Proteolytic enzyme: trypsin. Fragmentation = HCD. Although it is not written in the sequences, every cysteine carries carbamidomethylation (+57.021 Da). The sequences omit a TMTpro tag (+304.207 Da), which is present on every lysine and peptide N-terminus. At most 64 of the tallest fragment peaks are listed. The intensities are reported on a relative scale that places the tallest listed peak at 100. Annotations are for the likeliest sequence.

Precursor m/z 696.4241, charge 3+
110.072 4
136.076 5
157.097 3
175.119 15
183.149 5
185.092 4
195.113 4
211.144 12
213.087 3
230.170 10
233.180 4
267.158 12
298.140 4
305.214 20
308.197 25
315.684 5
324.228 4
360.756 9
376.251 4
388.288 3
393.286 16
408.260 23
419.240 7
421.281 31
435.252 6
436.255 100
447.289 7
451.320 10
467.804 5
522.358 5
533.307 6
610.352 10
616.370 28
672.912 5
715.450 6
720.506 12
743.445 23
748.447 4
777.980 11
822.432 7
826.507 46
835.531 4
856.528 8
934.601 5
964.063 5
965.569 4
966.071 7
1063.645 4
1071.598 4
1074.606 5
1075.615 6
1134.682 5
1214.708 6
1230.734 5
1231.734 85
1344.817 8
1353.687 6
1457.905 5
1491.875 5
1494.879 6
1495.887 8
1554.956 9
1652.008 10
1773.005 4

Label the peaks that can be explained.
ion	m/z
y(1)	175.119
internal PL-28	183.149
internal PP	195.113
internal PL	211.144
internal PAE	298.140
intact tag	305.214
internal PPL	308.197
internal PLI	324.228
y(3)^2	360.756
a(1)	408.260
internal PPLI	421.281
b(1)	436.255
y(5)^2	467.804
b(2)	533.307
y(8)^2	616.370
y(9)^2	672.912
a(4)	715.450
y(3)	720.506
b(4)	743.445
y(11)^2	777.980
y(12)^2	826.507
y(4)	835.531
b(5)	856.528
y(5)	934.601
y(6)	1063.645
y(7)	1134.682
y(8)-17	1214.708
y(8)	1231.734
y(9)	1344.817
y(10)	1457.905
y(11)	1554.956
y(12)	1652.008

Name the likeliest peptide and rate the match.
1) MPPLIPAEVDKIR, probability 99%

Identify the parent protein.
Microtubule-actin cross-linking factor 1, isoforms 6/7 (MACF1, O94854, Homo sapiens), residues 2043 to 2055.

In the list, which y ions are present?
y1, y3, y4, y5, y6, y7, y8, y9, y10, y11 and y12.

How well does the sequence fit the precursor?
The mass error is +1.7 ppm, as the calculated m/z is 696.4229.